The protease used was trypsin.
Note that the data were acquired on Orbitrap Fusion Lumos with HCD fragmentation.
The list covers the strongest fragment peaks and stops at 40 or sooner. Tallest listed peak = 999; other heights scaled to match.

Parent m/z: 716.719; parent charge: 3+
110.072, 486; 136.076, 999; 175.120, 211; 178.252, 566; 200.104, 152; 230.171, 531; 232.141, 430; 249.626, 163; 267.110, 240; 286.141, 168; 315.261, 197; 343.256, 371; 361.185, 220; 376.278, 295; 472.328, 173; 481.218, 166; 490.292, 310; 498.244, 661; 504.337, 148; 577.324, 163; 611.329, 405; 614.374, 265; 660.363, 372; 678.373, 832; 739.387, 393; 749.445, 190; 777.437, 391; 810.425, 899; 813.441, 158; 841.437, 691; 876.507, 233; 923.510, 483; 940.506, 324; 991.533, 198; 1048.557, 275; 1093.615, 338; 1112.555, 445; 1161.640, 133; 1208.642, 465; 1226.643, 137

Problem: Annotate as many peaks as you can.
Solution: y1 +R 175.120; y2 +G 232.141; y3 +E 361.185; y4 +H 498.244; y4++ 249.626; y5 +I 611.329; y6 +Q 739.387; y7 +A 810.425; y8 +L 923.510; y10 +GL 1093.615; y11 +N(+0.98) 1208.642; b1 +(+229.16)-L 343.256; b2 +M(+15.99) 490.292; b3 +S 577.324; b4 +T 678.373; b5 +Y 841.437; b6 +V 940.506; b8 +N(+0.98)G 1112.555; y4-NH3 481.218; b4-CH4SO 614.374; b4-H2O 660.363; b5-CH4SO 777.437; b6-CH4SO 876.507; b7-CH4SO 991.533; b8-CH4SO 1048.557; b9-CH4SO 1161.640; a1 315.261; a5 813.441; internal AQ 200.104; internal HE 267.110; internal N(+0.98)GL 286.141; immonium H 110.072; immonium Y 136.076; whole tag 230.171

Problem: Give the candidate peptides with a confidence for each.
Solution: (+229.16)-LM(+15.99)STYVN(+0.98)GLLAQIHEGR (confident, 99%)